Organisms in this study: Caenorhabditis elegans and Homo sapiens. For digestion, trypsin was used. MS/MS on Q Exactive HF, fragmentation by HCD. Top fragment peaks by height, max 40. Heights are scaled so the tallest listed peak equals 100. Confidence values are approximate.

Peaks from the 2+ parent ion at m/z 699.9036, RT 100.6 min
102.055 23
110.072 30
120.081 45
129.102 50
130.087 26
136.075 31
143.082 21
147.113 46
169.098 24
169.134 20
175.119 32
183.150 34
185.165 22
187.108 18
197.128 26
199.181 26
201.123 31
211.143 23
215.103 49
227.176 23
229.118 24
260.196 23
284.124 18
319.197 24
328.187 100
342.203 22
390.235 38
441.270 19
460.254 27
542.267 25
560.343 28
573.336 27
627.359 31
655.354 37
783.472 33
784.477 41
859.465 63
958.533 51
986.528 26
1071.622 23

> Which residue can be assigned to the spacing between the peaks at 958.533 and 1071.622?
The difference is 113.089, which corresponds to leucine or isoleucine (L/I), residue mass 113.084.

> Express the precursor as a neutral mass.
1397.793 Da, obtained as 2 × (m/z − 1.00728).

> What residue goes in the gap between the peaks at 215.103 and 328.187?
A residue mass of 113.084, that of leucine or isoleucine (L/I), matches the observed gap of 113.084.

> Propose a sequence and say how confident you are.
1. VDILVNNAGIATAK: confident

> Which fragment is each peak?
129.102 y1-18, 130.087 y1-17, 147.113 y1, 187.108 a2, 199.181 int(IL-28), 201.123 y2-17, 215.103 b2, 227.176 int(IL), 229.118 int(DI), 319.197 y3, 328.187 b3, 342.203 int(DIL), 390.235 y4, 441.270 b4, 560.343 y6, 859.465 y9, 958.533 y10, 1071.622 y11
Looks chimeric with: RGAEQIPADDEEPIIGIRD/3 at m/z 698.69, with 460.254 y4, 542.267 b5, 573.336 y5, 655.354 b6, 783.472 y7